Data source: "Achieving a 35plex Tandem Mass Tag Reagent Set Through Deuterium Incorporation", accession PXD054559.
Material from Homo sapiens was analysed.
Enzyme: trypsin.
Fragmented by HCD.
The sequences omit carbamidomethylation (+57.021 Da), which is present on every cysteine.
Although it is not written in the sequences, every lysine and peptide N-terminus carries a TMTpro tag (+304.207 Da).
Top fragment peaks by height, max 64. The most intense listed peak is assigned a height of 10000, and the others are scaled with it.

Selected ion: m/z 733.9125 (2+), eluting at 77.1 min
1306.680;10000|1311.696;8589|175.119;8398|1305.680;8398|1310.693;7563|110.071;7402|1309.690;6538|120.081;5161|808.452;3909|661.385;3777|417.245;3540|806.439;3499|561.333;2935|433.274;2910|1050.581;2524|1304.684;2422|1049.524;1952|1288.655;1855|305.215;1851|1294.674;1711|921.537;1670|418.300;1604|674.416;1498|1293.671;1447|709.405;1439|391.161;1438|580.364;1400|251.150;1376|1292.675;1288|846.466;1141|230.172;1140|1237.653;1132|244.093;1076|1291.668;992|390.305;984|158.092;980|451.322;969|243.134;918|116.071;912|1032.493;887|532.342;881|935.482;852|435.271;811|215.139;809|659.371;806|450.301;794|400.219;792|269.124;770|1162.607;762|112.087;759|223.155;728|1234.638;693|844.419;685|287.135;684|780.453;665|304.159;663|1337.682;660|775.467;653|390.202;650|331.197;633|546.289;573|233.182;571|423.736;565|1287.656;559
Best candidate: LNEFLELER
ID confidence: 99%
Formula: C60[13C]7H108N14[15N]2O20
Monoisotopic mass: 1465.8101 Da
Error: +0.2 ppm
Intensity explained: 36%
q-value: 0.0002
Protein's organism: Homo sapiens
Neutral mass: 1465.810 Da
Residues the ladder does not order: none
Fragment matches: 112.087 (R-17 immonium), 120.081 (F immonium), 158.092 (y1-17), 175.119 (y1), 287.135 (y2-17), 304.159 (y2), 305.215 (intact tag), 390.202 (int EFL), 390.305 (a1), 391.161 (int NEF), 400.219 (y3-17), 417.245 (y3), 418.300 (b1), 532.342 (b2), 546.289 (y4), 659.371 (y5), 661.385 (b3), 780.453 (a4), 806.439 (y6), 808.452 (b4), 921.537 (b5), 935.482 (y7), 1032.493 (y8-17), 1049.524 (y8), 1050.581 (b6)